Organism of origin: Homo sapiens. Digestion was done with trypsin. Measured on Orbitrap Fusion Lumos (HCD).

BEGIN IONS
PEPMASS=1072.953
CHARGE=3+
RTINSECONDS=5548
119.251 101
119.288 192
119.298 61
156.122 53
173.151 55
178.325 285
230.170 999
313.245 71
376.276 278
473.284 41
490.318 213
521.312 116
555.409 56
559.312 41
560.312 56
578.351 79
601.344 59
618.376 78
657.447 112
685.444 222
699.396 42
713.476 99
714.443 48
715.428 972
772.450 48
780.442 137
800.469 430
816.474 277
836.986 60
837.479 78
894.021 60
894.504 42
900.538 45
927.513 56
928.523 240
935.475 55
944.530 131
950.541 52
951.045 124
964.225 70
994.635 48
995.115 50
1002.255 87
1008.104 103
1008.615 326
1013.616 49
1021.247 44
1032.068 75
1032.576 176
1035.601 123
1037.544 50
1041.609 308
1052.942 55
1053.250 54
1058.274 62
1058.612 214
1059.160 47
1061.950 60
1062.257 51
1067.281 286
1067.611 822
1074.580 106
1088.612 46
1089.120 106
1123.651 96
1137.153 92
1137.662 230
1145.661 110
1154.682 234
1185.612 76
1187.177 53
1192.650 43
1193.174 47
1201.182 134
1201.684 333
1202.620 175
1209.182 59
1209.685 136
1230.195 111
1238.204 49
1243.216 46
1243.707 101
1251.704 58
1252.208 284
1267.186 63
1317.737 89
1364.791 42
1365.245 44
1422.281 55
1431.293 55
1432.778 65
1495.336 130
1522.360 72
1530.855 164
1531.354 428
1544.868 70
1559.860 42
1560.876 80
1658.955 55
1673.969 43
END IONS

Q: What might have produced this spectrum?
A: [Acetyl]-ATLK[TMT6plex]DQLIYNLLK[TMT6plex]EEQTPQNK[TMT6plex]
Est. probability: 99%
Not ruled out: nothing close

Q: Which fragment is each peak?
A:
230.17,tag ion
376.28,y1
473.28,y2-NH3
490.32,y2
521.31,b7^2
601.34,y3-NH3
618.38,y3
657.45,a4
685.44,b4
713.48,internal-LLK[TMT6plex]E
715.43,y4
780.44,y9^2
800.47,b5
816.47,y5
836.99,y10^2
927.51,y6-NH3
928.52,b6
944.53,y6
950.54,y12^2
1008.10,b13^2
1013.62,a7
1032.07,y13^2
1032.58,y13^2 iso1
1041.61,b7
1067.28,precursor-NH3^3
1067.61,precursor-NH3^3 iso1
1088.61,y14^2
1089.12,y14^2 iso1
1137.15,b15^2
1137.66,b8-NH3
1154.68,b8
1185.61,y8-NH3
1192.65,b16-NH3^2
1201.18,b16^2
1201.68,b16^2 iso1
1202.62,y8
1209.18,y16^2
1209.69,y16^2 iso1
1243.22,b17-NH3^2
1243.71,b17-NH3^2 iso1
1251.70,b17^2
1317.74,b9
1544.87,b11
1559.86,y9

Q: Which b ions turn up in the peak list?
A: b4, b5, b6, b7, b8, b9, b11, b13, b15, b16 and b17.

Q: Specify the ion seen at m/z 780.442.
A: Peak m/z 780.442 -> y9^2: the last 9 residues (KEEQTPQNK), charge 2+.

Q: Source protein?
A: L-lactate dehydrogenase A chain (LDHA, P00338), residues 2 to 22.